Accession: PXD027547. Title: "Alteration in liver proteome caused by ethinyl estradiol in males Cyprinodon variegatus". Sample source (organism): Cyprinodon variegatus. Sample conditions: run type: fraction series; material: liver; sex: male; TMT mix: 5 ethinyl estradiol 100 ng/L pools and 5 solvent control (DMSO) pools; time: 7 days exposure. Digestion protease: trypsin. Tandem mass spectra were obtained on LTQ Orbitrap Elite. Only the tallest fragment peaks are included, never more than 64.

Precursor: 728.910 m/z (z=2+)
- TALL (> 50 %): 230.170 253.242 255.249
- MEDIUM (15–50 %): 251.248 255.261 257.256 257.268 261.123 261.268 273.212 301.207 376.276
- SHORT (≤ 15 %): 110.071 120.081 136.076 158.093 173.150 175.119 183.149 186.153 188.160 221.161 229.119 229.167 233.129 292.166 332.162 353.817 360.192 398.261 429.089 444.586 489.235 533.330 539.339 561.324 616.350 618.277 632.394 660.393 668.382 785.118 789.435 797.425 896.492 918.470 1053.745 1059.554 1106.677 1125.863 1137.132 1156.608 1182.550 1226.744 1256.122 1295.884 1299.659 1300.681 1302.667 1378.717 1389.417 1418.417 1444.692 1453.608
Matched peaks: [(376.276, "y1"), (539.339, "y2"), (668.382, "y3"), (797.425, "y4"), (896.492, "y5"), (1059.554, "y6"), (1156.608, "y7"), (301.207, "b1"), (398.261, "b2"), (561.324, "b3"), (660.393, "b4"), (789.435, "b5"), (918.470, "b6"), (273.212, "a1"), (533.330, "a3"), (632.394, "a4"), (360.192, "internal-PYV"), (489.235, "internal-PYVE"), (618.277, "internal-PYVEE"), (136.076, "imm(Y)"), (230.170, "cleaved tag")]
Sequences that fit:
- [+229.1629]-APYVEEYK[+229.1629] - 0.99
Molecular formula: C63[13C]8H107N11[15N]2O19
Monoisotopic mass: 1455.8015 Da
Matched intensity: 37%
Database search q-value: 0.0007
Peptide ends: one end was not made by the enzyme